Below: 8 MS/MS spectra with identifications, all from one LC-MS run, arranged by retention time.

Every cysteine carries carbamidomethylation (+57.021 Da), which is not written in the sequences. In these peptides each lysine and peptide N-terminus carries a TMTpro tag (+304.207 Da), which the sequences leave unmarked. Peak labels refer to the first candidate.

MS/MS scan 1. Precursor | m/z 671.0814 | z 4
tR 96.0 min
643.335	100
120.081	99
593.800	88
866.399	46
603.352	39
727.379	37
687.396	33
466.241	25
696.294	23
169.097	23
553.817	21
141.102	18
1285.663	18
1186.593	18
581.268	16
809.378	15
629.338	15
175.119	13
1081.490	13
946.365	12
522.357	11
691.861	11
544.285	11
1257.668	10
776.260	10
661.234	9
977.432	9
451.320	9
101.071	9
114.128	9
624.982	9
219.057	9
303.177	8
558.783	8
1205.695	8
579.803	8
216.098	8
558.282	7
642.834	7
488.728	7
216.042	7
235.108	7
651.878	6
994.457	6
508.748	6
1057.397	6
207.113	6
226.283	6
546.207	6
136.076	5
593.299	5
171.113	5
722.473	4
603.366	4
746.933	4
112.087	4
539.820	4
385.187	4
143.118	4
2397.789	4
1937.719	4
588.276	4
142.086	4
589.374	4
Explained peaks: y1+ +R at 175.12, y3+ +GA at 303.18, y4+ +Y at 466.24, y5+ +D at 581.27, y6+ +D at 696.29, y7+ +L at 809.38, y8+ +G at 866.40, y9+ +Q at 994.46, y10+ +S at 1081.49, b2+ +QR at 589.37, b5++ +PY(+79.97)S at 508.75, b6++ +V at 558.28, b7+ +A at 1186.59, b7++ at 593.80, b8+ +V at 1285.66, b8++ at 643.34, b9++ +P at 691.86, b10++ +A at 727.38, y9-NH3+ at 977.43, y9-H2O++ at 488.73, a8+ at 1257.67, internal-PA-CO at 141.10, internal-VA-CO at 143.12, internal-PA at 169.10, internal-VA at 171.11, internal-FS-CO at 207.11, internal-SQ at 216.10, internal-FS at 235.11, internal-PAFSQG at 588.28, Q immonium at 101.07, R-NH3 immonium at 112.09, F immonium at 120.08, Y immonium at 136.08, Y(ph) immonium at 216.04, b6++ M+1 at 558.78
Proposed sequence: QRPY(+79.97)SVAVPAFSQGLDDYGAR (firm)
Molecular formula: C110[13C]7H179N30[15N]2O38P
Precursor mass error: -0.2 ppm
Protein: BAR/IMD domain-containing adapter protein 2 (BAIAP2, Q9UQB8)
Residues: 488-508

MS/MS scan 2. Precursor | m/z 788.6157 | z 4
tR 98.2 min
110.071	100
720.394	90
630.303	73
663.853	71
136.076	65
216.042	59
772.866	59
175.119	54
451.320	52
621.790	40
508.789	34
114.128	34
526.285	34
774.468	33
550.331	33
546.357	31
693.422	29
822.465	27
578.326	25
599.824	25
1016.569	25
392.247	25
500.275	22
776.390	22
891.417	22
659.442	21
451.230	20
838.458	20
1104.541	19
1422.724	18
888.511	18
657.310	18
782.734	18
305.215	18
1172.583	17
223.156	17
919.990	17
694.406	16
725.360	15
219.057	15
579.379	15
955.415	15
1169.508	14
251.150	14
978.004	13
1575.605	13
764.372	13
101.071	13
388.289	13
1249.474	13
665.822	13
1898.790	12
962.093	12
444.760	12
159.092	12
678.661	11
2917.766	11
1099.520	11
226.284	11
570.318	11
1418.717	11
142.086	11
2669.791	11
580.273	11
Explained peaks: y1+ +R at 175.12, y3+ +FE at 451.23, y4+ +E at 580.27, y7++ +GKE at 599.82, y8++ +Q at 663.85, y9++ +L at 720.39, y10+++ +H at 526.29, y11++ +V at 838.46, y12++ +Y at 919.99, b1+ +S at 392.25, b2+ +W at 578.33, b3+ +M(+15.99) at 725.36, b5+ +DD at 955.42, b9+ at 1575.61, b4-CH4SO+ at 776.39, b5-CH4SO+ at 891.42, b7-CH4SO+ at 1249.47, a2+ at 550.33, Q immonium at 101.07, H immonium at 110.07, Y immonium at 136.08, W immonium at 159.09, Y(ph) immonium at 216.04, whole tag at 305.22
Proposed sequence: SWM(+15.99)DDY(+79.97)DYVHLQGKEEFER (good); alternatively SWM(+15.99)DDYDY(+79.97)VHLQGKEEFER (speculative)
The site of the modification is ambiguous.
Molecular formula: C125[13C]14H202N29[15N]4O46PS
Precursor mass error: +1.5 ppm
Protein: Enhancer of filamentation 1 (NEDD9, Q14511)
Residues: 624-642

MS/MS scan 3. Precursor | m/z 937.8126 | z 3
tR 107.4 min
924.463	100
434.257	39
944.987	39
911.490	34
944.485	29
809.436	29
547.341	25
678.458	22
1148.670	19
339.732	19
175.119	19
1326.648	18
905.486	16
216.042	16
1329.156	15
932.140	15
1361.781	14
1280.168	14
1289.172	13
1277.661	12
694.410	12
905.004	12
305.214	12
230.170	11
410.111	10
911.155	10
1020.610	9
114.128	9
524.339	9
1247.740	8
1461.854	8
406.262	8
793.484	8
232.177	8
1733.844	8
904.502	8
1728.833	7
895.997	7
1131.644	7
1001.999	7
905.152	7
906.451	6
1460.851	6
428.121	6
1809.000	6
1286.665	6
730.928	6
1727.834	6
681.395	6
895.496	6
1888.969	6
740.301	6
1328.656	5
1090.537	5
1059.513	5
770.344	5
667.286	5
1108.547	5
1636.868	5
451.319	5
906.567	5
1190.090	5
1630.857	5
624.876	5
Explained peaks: y1+ +R at 175.12, y3+ +KA at 678.46, y3++ at 339.73, y4+ +D at 793.48, y5+ +L at 906.57, y6+ +N at 1020.61, y7+ +Q at 1148.67, y8+ +V at 1247.74, y9+ +N at 1361.78, y9++ at 681.40, y10+ +V at 1460.85, y10++ at 730.93, y13++ +PSY(+79.97) at 944.49, y14++ +D at 1002.00, y15++ +D at 1059.51, b1+ +E at 434.26, b2+ +L at 547.34, b3+ +F at 694.41, b4+ +D at 809.44, b5+ +D at 924.46, b7+ +PS at 1108.55, y7-NH3+ at 1131.64, b5-H2O+ at 906.45, b7-H2O+ at 1090.54, a1+ at 406.26, parent-H3PO4+++ at 905.15, parent-NH3+++ at 932.14, internal-PSY(+79.97)-H2O at 410.11, internal-PSY(+79.97) at 428.12, internal-PSY(+79.97)VNV at 740.30, Y(ph) immonium at 216.04, whole tag at 305.21, parent-H3PO4+++ M+1 at 905.49, y13++ M+1 at 944.99, y10+ M+1 at 1461.85
Proposed sequence: ELFDDPSY(+79.97)VNVQNLDKAR (good); alternatively ELFDDPS(+79.97)YVNVQNLDKAR (speculative)
The site of the modification is ambiguous.
Molecular formula: C109[13C]14H194N27[15N]4O41P
Precursor mass error: +0.8 ppm
Protein: SHC-transforming protein 1 (SHC1, P29353)
Residues: 420-437

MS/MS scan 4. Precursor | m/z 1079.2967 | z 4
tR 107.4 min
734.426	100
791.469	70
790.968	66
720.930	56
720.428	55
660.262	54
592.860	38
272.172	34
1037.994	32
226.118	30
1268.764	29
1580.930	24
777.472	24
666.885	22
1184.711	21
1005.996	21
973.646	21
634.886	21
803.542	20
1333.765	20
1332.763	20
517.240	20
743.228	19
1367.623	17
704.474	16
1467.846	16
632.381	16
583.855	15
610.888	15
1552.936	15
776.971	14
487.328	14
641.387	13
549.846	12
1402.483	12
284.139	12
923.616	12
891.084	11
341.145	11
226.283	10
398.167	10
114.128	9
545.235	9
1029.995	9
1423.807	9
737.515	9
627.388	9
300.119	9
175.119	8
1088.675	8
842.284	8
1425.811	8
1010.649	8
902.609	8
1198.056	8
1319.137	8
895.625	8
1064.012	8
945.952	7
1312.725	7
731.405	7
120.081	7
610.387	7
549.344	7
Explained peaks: y1+ +R at 175.12, y2+ +P at 272.17, y3+ +K at 704.47, y4+ +V at 803.54, y5+ +V at 902.61, y6+ +A at 973.65, y6++ at 487.33, y7+ +D at 1088.68, y9+ +PM(+15.99) at 1332.76, y9++ at 666.89, y10++ +E at 731.41, y13++ +DY(+79.97)A at 945.95, y15++ +PS at 1037.99, y21++ at 1367.62, b1+ +K at 737.52, b3+ +SV at 923.62, b4+ +S at 1010.65, b5++ +S at 549.34, b6+ +S at 1184.71, b6++ at 592.86, b7++ +P at 641.39, b8+ +W at 1467.85, b8++ at 734.43, b9+ +L at 1580.93, b9++ at 790.97, y9-CH4SO+ at 1268.76, y9-CH4SO++ at 634.89, y15-CH4SO++ at 1006.00, b6-H2O++ at 583.86, b7-H2O++ at 632.38, a3+ at 895.63, a9+ at 1552.94, internal-PQ at 226.12, internal-PW at 284.14, internal-DPS at 300.12, internal-PQD at 341.15, internal-PQDG at 398.17, internal-PQDGF at 545.24, internal-PQDGFD at 660.26, internal-PSDY(+79.97)AE at 743.23, F immonium at 120.08, b9++ M+1 at 791.47, y9+ M+1 at 1333.77
Proposed sequence: KSVSSSPWLPQDGFDPSDY(+79.97)AEPM(+15.99)DAVVKPR (firm)
Molecular formula: C171[13C]21H297N40[15N]6O61PS
Precursor mass error: +0.9 ppm
Protein: Rho GTPase-activating protein 35 (ARHGAP35, Q9NRY4)
Residues: 1069-1098

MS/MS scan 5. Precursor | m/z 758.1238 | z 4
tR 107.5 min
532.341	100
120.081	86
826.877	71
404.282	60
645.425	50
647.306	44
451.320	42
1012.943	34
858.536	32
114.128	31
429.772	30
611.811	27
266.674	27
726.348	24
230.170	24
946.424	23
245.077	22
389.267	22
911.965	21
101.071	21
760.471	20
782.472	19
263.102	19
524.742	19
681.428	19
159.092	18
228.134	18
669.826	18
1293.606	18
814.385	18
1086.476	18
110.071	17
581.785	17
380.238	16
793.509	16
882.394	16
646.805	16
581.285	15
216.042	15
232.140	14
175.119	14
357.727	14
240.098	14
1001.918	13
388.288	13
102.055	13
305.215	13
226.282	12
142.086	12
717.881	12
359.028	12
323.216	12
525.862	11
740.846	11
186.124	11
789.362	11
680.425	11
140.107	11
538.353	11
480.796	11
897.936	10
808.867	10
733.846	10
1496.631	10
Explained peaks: y1+ +R at 175.12, y2+ +G at 232.14, y4++ +LK at 389.27, y7++ +SY(+79.97)D at 611.81, y9++ +ED at 733.85, y11++ +GE at 826.88, y14++ +DEQ at 1012.94, y15++ +F at 1086.48, b1+ +V at 404.28, b2+ +Q at 532.34, b3+ +L at 645.43, b5+ +NV at 858.54, y10-H2O++ at 789.36, y12-NH3++ at 882.39, y13-H2O++ at 946.42, internal-LN at 228.13, internal-DE at 245.08, internal-FD at 263.10, Q immonium at 101.07, E immonium at 102.06, F immonium at 120.08, Y(ph) immonium at 216.04, whole tag at 305.22
Proposed sequence: VQLNVFDEQGEEDSY(+79.97)DLKGR (firm)
Molecular formula: C116[13C]14H204N29[15N]4O47P
Precursor mass error: -0.5 ppm
Protein: Protein diaphanous homolog 1 (DIAPH1, O60610)
Residues: 360-379

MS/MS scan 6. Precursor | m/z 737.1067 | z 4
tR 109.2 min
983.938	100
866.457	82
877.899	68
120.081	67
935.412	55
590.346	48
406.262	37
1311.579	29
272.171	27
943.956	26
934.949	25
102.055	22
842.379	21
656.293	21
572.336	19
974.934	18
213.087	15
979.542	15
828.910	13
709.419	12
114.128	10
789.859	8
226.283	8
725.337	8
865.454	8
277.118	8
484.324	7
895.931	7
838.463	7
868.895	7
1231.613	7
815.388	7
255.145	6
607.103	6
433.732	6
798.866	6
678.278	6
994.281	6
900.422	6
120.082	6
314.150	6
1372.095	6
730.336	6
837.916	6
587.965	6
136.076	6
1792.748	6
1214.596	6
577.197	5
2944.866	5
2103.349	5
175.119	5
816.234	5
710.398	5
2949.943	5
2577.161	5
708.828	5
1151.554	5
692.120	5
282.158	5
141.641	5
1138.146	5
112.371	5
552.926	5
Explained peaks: y1+ +R at 175.12, y2+ +P at 272.17, y4+ +LV at 484.32, y10+ at 1311.58, y10++ at 656.29, y12++ +ER at 798.87, y13++ +S at 842.38, y14++ +A at 877.90, y15++ +D at 935.41, y16++ +P at 983.94, b1+ +T at 406.26, b3+ +PS at 590.35, b5+ +FE at 866.46, b6+ +L at 979.54, y2-NH3+ at 255.15, y11-H2O++ at 725.34, y12-H2O++ at 789.86, y14-H2O++ at 868.90, y16-H2O++ at 974.93, b3-H2O+ at 572.34, a5+ at 838.46, internal-PD at 213.09, internal-FE at 277.12, E immonium at 102.06, F immonium at 120.08, Y immonium at 136.08
Proposed sequence: TPSFELPDASERPPTY(+79.97)CELVPR (good)
Molecular formula: C121[13C]7H199N30[15N]2O43PS
Precursor mass error: -0.9 ppm
Protein: SH2 domain-containing protein 3A (SH2D3A, Q9BRG2)
Residues: 216-237

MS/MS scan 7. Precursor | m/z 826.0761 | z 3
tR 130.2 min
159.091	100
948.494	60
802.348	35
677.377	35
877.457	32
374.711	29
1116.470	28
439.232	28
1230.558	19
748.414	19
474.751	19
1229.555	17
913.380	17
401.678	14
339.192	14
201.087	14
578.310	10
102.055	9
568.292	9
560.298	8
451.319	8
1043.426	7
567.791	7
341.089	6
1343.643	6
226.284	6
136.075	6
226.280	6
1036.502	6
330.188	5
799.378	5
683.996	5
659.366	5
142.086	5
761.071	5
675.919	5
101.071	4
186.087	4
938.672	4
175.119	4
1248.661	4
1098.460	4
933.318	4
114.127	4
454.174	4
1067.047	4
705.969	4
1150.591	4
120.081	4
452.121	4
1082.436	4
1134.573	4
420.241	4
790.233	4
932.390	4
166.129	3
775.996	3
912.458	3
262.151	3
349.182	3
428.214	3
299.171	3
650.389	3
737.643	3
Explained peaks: y1+ +R at 175.12, y2+ +S at 262.15, y3+ +S at 349.18, y6+ +PY(+79.97)L at 802.35, y6++ at 401.68, y9+ +GQE at 1116.47, y10+ +L at 1229.56, b1+ +D at 420.24, b3+ +AS at 578.31, b4+ +V at 677.38, b5+ +A at 748.41, b6+ +E at 877.46, b7+ +A at 948.49, b8+ +W at 1134.57, y7-H2O+ at 913.38, y9-H2O+ at 1098.46, b3-H2O+ at 560.30, b4-H2O+ at 659.37, internal-GQ at 186.09, internal-AE at 201.09, internal-LGQ at 299.17, internal-PY(+79.97) at 341.09, internal-LGQE at 428.21, internal-PY(+79.97)L at 454.17, Q immonium at 101.07, E immonium at 102.06, Y immonium at 136.08, W immonium at 159.09, y10+ M+1 at 1230.56
Proposed sequence: DASVAEAWLLGQEPY(+79.97)LSSR (firm)
Molecular formula: C101[13C]7H168N25[15N]2O37P
Precursor mass error: +2.3 ppm
Protein: Spectrin beta chain, non-erythrocytic 1 (SPTBN1, Q01082)
Residues: 2025-2043

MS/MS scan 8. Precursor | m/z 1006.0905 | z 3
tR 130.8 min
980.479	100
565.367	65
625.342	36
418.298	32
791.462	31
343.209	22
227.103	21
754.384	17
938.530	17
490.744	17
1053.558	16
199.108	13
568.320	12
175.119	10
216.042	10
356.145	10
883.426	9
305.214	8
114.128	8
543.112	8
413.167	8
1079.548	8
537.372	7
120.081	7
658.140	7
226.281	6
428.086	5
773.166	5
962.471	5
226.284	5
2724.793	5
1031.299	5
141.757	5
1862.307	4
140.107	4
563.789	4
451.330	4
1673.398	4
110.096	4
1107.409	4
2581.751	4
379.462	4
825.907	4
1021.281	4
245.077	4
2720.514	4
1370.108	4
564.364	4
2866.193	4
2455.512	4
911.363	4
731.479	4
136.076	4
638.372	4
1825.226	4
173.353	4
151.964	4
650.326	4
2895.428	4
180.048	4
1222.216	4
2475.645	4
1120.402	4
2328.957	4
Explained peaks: y1+ +R at 175.12, y3+ +PA at 343.21, y6+ +PGA at 568.32, y7+ +G at 625.34, y8+ +E at 754.38, y9+ +E at 883.43, y10+ +P at 980.48, y10++ at 490.74, y11+ +V at 1079.55, b1+ +L at 418.30, b2+ +F at 565.37, b4+ +PE at 791.46, b5+ +F at 938.53, b6+ +D at 1053.56, y10-H2O+ at 962.47, a2+ at 537.37, internal-PE-CO at 199.11, internal-PE at 227.10, internal-DE at 245.08, internal-PEE at 356.15, internal-PEEG at 413.17, F immonium at 120.08, Y immonium at 136.08, Y(ph) immonium at 216.04, whole tag at 305.21
Proposed sequence: LFPEFDDS(+79.97)DY(+79.97)DEVPEEGPGAPAR (firm)
Molecular formula: C121[13C]7H185N27[15N]2O51P2
Precursor mass error: +2.4 ppm
Protein: Arf-GAP with Rho-GAP domain, ANK repeat and PH domain-containing protein 1 (ARAP1, Q96P48)
Residues: 222-244

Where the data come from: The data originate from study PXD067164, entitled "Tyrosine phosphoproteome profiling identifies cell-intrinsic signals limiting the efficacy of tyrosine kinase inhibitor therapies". Species: Homo sapiens. Sample details: material: cultured cancer cells; medium: RPMI-1640 with 10% FBS; extract: phosphotyrosine peptide immunoprecipitation then Fe-NTA enrichment. Digestion enzyme: trypsin. Acquisition: HCD on Orbitrap Exploris 480.